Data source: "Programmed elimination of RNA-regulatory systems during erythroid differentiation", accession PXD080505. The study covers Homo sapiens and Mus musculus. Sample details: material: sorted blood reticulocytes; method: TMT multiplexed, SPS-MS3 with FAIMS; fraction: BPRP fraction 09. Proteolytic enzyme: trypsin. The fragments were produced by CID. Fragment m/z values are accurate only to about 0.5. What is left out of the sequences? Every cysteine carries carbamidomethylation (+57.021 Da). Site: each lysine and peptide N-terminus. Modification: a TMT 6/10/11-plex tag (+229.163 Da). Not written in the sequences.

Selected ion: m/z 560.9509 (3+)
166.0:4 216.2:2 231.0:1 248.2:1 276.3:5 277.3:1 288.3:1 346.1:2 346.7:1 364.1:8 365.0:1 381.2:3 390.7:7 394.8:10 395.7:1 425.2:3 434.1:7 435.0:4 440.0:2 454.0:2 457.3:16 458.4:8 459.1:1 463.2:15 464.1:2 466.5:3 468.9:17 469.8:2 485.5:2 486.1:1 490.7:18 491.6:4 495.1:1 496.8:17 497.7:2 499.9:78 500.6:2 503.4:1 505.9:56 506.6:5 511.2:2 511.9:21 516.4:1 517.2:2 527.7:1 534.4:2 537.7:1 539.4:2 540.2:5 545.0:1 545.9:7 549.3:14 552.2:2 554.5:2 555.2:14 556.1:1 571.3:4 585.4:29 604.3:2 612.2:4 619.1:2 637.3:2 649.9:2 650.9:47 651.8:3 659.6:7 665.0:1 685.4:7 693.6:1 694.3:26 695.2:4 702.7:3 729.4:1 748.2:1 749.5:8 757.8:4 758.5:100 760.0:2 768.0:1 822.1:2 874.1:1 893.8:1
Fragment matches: y3 at 381.2, b5^2 at 394.8, b7^2 at 511.9, b8^2 at 585.4, b9^2 at 650.9, b10^2 at 694.3, b11^2 at 758.5, y2-18 at 276.3, b11-18^2 at 749.5, p-18^3 at 555.2
Putative peptide: LDSSRPHFMSQF, 99%
Mass error: +1.0 ppm
Explained intensity: 40%
Bond coverage: 6 of 11
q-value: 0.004
Neutral mass: 1679.831 Da
Order not fixed by the main ion series: L1-R5, P6-H7